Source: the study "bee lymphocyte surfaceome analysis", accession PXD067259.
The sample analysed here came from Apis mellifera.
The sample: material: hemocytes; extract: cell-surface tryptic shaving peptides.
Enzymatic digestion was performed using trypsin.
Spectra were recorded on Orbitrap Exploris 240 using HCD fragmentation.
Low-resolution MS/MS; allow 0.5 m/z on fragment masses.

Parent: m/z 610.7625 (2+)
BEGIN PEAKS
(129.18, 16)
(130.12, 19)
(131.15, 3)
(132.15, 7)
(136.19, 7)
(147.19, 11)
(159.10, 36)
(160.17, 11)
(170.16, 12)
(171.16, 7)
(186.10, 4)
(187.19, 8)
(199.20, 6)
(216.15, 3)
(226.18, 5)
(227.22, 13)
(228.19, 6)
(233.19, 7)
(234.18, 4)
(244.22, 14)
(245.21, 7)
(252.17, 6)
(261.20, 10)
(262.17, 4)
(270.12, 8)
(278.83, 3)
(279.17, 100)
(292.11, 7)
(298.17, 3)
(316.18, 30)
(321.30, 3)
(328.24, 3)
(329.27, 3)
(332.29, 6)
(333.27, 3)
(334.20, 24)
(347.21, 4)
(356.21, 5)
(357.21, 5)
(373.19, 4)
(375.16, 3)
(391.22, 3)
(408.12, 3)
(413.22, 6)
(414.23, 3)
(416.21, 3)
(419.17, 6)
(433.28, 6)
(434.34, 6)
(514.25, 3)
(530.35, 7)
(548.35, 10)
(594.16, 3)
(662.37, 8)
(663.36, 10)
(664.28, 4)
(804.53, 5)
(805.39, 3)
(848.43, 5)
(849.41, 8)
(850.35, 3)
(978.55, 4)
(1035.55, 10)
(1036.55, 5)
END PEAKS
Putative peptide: WGEGEGGDTANK, confident
Mods: none; Calculated monoisotopic mass: 1219.5105 Da; Precursor mass error: -0.1 ppm; Share of listed intensity explained: 22%; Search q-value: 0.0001; Protein match: Tetratricopeptide repeat protein 14 homolog isoform X1 (LOC726093, A0A7M7IQK5); Position in protein: 1224-1235; Species: Apis mellifera; Neutral mass: 1219.510 Da
Annotation:
BEGIN PEAKS
(129.18, 16) "y1-18"
(130.12, 19) "y1-17"
(131.15, 3) "unassigned"
(132.15, 7) "unassigned"
(136.19, 7) "unassigned"
(147.19, 11) "y1"
(159.10, 36) "unassigned"
(160.17, 11) "unassigned"
(170.16, 12) "unassigned"
(171.16, 7) "unassigned"
(186.10, 4) "unassigned"
(187.19, 8) "unassigned"
(199.20, 6) "unassigned"
(216.15, 3) "a2"
(226.18, 5) "b2-18"
(227.22, 13) "unassigned"
(228.19, 6) "unassigned"
(233.19, 7) "unassigned"
(234.18, 4) "unassigned"
(244.22, 14) "b2"
(245.21, 7) "unassigned"
(252.17, 6) "unassigned"
(261.20, 10) "y2"
(262.17, 4) "unassigned"
(270.12, 8) "unassigned"
(278.83, 3) "unassigned"
(279.17, 100) "unassigned"
(292.11, 7) "unassigned"
(298.17, 3) "unassigned"
(316.18, 30) "unassigned"
(321.30, 3) "unassigned"
(328.24, 3) "unassigned"
(329.27, 3) "unassigned"
(332.29, 6) "y3"
(333.27, 3) "unassigned"
(334.20, 24) "unassigned"
(347.21, 4) "unassigned"
(356.21, 5) "unassigned"
(357.21, 5) "unassigned"
(373.19, 4) "b3"
(375.16, 3) "unassigned"
(391.22, 3) "unassigned"
(408.12, 3) "unassigned"
(413.22, 6) "unassigned"
(414.23, 3) "unassigned"
(416.21, 3) "unassigned"
(419.17, 6) "unassigned"
(433.28, 6) "y4"
(434.34, 6) "unassigned"
(514.25, 3) "unassigned"
(530.35, 7) "y5-18"
(548.35, 10) "y5"
(594.16, 3) "unassigned"
(662.37, 8) "y7"
(663.36, 10) "unassigned"
(664.28, 4) "unassigned"
(804.53, 5) "unassigned"
(805.39, 3) "unassigned"
(848.43, 5) "y9"
(849.41, 8) "unassigned"
(850.35, 3) "unassigned"
(978.55, 4) "unassigned"
(1035.55, 10) "unassigned"
(1036.55, 5) "unassigned"
END PEAKS